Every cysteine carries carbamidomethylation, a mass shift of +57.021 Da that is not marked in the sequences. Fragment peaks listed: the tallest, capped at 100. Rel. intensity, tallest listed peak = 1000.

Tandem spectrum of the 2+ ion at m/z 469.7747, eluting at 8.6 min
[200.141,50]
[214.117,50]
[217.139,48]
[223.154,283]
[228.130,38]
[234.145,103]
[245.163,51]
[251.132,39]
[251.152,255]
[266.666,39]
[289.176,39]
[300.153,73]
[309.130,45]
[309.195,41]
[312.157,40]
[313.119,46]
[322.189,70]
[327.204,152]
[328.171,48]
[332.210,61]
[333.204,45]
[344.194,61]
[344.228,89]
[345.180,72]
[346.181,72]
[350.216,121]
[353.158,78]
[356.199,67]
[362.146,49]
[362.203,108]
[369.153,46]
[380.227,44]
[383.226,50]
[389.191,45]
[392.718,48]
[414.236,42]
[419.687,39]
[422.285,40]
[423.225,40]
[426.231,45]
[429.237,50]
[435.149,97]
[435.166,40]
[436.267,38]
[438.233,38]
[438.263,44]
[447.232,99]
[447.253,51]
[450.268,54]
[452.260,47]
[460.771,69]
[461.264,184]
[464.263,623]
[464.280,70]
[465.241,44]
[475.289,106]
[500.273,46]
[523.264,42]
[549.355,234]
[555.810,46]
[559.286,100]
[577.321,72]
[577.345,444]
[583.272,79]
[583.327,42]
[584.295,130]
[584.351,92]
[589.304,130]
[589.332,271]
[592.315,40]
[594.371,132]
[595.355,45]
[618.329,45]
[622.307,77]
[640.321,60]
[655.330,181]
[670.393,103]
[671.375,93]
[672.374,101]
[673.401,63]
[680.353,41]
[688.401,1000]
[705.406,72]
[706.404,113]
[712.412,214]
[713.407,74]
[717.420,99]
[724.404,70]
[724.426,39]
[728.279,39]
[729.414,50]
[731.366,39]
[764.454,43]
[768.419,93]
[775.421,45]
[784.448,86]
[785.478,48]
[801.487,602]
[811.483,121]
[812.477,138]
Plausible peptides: {"HIVNLQSK": "high, 99%"}
Modified residues: none; Calculated monoisotopic mass: 937.5345 Da; Precursor error: +0.4 ppm; Explained intensity: 51%; Bond coverage: 6 of 7; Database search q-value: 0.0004; Residues the ladder does not order: S7-K8
Explained peaks: y2 234.145, y3 362.203, y4 475.289, y5 589.332, y6 688.401, y7 801.487, b2 251.152, b3 350.216, b4 464.263, b5 577.345, b5^2 289.176, b6 705.406, y3-H2O 344.194, y3-NH3 345.180, y6-H2O 670.393, y6-NH3 671.375, b3-H2O 332.210, b4-NH3 447.232, a2 223.154, a4 436.267, a5 549.355, precursor-H2O^2 460.771, precursor-NH3^2 461.264, internal IVN 327.204

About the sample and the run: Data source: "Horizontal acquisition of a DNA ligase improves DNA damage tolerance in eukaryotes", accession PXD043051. The sample originates from Adineta vaga. Enzymatic digestion was performed using trypsin. Measured on timsTOF Pro.